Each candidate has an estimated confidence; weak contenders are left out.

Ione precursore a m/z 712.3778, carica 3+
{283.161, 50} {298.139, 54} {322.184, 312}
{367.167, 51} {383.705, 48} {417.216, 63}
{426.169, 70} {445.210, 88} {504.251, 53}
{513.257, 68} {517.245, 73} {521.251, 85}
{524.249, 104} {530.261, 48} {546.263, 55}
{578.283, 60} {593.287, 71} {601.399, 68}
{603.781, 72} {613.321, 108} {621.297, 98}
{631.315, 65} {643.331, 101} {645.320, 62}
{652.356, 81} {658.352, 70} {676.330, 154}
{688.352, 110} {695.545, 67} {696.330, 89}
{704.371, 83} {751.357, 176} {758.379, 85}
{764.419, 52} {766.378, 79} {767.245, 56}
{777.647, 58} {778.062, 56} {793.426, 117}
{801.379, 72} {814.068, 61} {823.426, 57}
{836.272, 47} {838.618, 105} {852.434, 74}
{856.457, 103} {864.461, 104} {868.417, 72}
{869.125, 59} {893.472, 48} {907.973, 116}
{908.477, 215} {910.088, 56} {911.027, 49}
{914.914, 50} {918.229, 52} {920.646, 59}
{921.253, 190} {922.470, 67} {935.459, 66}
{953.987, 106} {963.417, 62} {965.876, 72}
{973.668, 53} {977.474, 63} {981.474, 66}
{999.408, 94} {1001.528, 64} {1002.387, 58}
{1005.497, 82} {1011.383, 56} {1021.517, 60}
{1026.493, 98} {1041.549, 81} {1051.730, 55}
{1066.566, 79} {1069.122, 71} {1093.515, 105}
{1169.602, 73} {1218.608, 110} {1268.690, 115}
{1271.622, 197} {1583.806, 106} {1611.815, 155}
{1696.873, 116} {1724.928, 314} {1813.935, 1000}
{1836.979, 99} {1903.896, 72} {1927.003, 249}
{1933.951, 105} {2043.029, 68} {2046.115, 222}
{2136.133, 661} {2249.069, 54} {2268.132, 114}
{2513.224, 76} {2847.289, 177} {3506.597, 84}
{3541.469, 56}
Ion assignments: 1813.94 y17 | 322.18 b3 | 1927.00 y18 | 2046.12 b19 | 1271.62 b12 | 793.43 y7 | 1268.69 y12 | 864.46 y8 | 445.21 int PAEF | 766.38 b7 | 1001.53 y9 | 823.43 y15 2+ | 298.14 int PAE | 893.47 b17 2+ | 383.71 b7 2+
Peptide call: AHLPAEFTPAVHASLDKFLA
Reliability: 99%
PTMs: none
Theoretical neutral mass: 2134.1211 Da
Precursor error: -4.5 ppm
Intensity explained: 26%
Backbone bonds with an ion: 10 of 19
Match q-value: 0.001
Source protein: Hemoglobin subunit alpha (HBA1, P69905)
Protein positions: 112-131
Taxon: Homo sapiens
Observed mass: 2134.112 Da

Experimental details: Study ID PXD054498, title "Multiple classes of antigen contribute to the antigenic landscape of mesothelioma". Taxonomy: Homo sapiens. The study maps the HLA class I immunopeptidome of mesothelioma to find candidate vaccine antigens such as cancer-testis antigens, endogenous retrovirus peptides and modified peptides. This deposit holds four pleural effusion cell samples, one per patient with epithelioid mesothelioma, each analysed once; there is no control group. Sample details: material: pleural effusion cells; clinical group: epithelioid malignant pleural mesothelioma; extract: HLA class I peptides (W6/32 immunoprecipitation). Measurement was carried out with no protease digestion. Tandem mass spectra were obtained on Bruker Daltonics timsTOF series.